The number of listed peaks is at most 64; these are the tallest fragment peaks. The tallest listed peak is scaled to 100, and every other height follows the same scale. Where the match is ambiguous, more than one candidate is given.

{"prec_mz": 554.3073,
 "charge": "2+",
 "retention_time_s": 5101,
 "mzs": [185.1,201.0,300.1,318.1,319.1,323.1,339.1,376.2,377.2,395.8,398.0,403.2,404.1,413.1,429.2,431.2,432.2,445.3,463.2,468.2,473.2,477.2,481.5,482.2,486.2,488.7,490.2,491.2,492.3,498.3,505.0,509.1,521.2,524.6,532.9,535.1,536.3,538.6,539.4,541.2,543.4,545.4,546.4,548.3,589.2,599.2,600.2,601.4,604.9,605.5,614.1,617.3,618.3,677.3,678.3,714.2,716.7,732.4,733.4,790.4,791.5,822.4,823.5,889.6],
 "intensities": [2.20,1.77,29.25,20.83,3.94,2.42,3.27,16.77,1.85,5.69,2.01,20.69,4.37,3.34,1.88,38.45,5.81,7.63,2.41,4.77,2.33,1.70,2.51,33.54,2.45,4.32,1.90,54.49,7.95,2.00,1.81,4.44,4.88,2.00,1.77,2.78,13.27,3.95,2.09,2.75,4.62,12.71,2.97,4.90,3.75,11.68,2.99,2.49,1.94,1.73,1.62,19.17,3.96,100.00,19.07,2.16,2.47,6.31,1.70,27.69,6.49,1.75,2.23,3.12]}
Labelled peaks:
376.2: y1 +K[+229.1629]
491.2: y2 +D
677.3: y3 +W
790.4: y4 +I
395.8: y4²⁺
889.6: y5 +V
445.3: y5²⁺
318.1: b3 +MSV
431.2: b4 +I
617.3: b5 +W
732.4: b6 +D
473.2: y2-H2O
201.0: b2-H2O
300.1: b3-H2O
413.1: b4-H2O
599.2: b5-H2O
714.2: b6-H2O
403.2: a4
545.4: prec-H2O²⁺
377.2: y1 isotope
432.2: b4 isotope
492.3: y2 isotope
600.2: b5-H2O isotope
618.3: b5 isotope
678.3: y3 isotope
733.4: b6 isotope
791.5: y4 isotope
Peptide call: MSVIWDK[+229.1629] (confidence 99%)
Mods: a TMT 6/10/11-plex tag on K7
Calculated mass: 1106.5997 Da
Cleavages seen: 5 of 6
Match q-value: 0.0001
Stretches of unproven order: M1-S2

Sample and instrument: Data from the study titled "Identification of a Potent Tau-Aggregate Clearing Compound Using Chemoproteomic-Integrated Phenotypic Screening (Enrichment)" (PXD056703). Source species: Homo sapiens. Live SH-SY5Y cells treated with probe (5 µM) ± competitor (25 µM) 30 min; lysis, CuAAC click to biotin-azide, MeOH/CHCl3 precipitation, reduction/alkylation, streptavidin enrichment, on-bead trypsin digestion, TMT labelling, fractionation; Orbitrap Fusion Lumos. Peptides were produced with trypsin as the protease. The mass spectrometer used was Orbitrap Fusion Lumos, with CID as the fragmentation method. Fragment m/z values are accurate only to about 0.5.